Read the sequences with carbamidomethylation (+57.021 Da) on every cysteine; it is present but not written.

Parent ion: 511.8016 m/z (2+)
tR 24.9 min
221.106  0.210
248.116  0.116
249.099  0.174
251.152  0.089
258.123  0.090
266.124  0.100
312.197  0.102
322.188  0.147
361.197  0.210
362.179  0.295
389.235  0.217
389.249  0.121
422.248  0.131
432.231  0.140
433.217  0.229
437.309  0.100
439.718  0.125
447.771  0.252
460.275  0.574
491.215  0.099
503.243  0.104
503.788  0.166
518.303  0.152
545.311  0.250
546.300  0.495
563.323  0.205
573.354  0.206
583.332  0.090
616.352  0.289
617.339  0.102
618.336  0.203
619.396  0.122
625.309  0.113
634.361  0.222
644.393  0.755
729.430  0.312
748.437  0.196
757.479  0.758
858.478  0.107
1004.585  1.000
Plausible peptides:
- QHIALALEK (confidence 99%)
Mods: none
Mass error: -3.3 ppm
Share of listed intensity explained: 64%
Bonds covered: 6 of 8
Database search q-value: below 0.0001
Observed mass: 1021.589 Da
Peak assignments: [(389.235, "y3+"), (460.275, "y4+"), (573.354, "y5+"), (644.393, "y6+"), (757.479, "y7+"), (447.771, "y8++"), (266.124, "b2+"), (563.323, "b5+"), (634.361, "b6+"), (248.116, "b2-H2O+"), (249.099, "b2-NH3+"), (361.197, "b3-H2O+"), (362.179, "b3-NH3+"), (432.231, "b4-H2O+"), (433.217, "b4-NH3+"), (545.311, "b5-H2O+"), (546.300, "b5-NH3+"), (616.352, "b6-H2O+"), (617.339, "b6-NH3+"), (729.430, "b7-H2O+"), (858.478, "b8-H2O+")]

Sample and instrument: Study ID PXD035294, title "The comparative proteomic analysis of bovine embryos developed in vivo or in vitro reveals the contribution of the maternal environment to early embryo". The biological material was derived from Bos taurus. The study compares the proteome of bovine embryos developed in vivo (recovered from superovulated, inseminated donors) with embryos produced in vitro, to assess the maternal contribution to early development. Pools of 4 grade-1 embryos at five stages (4-6 cell, 8-12 cell, morula, compact morula, blastocyst) were analysed by label-free quantitative nanoLC-MS/MS, with 3-4 pools per origin and stage. The sample: material: pool of 4 embryos; time: 8-12 cell stage. Proteins were proteolysed with trypsin. The mass spectrometer used for acquisition was timsTOF.